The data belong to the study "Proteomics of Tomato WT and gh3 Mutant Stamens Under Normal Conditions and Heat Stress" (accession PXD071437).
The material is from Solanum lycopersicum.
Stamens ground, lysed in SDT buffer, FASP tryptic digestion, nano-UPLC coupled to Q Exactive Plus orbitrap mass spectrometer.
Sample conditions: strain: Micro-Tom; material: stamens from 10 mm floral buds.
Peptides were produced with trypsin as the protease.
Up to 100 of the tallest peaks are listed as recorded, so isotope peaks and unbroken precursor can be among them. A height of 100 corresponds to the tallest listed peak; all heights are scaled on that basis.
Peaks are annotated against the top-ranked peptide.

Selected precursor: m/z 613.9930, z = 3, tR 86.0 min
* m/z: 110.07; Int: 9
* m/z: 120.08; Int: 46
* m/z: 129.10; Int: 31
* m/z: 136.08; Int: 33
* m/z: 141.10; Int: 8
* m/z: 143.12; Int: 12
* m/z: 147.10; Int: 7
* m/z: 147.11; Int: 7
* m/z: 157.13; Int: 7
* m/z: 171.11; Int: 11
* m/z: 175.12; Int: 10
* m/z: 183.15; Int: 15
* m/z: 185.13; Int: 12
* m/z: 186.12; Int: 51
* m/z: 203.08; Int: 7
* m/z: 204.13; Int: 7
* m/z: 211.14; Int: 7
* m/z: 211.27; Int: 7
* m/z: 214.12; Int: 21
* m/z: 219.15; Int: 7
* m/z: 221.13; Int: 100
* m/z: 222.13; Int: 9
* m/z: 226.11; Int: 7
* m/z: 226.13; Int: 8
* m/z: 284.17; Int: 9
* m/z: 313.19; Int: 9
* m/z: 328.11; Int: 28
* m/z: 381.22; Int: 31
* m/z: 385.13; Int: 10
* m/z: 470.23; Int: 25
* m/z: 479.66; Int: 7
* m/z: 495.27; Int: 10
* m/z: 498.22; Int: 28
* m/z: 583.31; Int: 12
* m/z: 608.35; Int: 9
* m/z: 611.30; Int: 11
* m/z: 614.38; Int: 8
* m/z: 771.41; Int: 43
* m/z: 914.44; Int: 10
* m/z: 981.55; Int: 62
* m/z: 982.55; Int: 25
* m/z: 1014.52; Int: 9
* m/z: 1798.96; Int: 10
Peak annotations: 147.11 y_1, 284.17 y_2, 381.22 y_3, 495.27 y_4, 608.35 y_5, 771.41 y_6, 981.55 y_8, 129.10 y_1-H2O, 221.13 a_2, 143.12 internal GL-CO, 171.11 internal GL, 183.15 internal LP-CO, 211.14 internal LP, 328.11 internal PDD, 385.13 internal PDDG, 498.22 internal PDDGL, 611.30 internal PDDGLL, 110.07 immonium H, 120.08 immonium F, 136.08 immonium Y, 222.13 a_2 13C
Top candidate: TFPDDGLLPIYINPHK
Conf.: 0.90
Close rivals: none
Chemical formula: C87H130N20O24
Calculated monoisotopic mass: 1838.9567 Da
Explained intensity: 66%
Backbone bonds with an ion: 7 of 15
From protein: alpha-1,2-Mannosidase (LOC101264908, A0A3Q7GMJ6)
Order taken from the database: T1-L8, P9-I10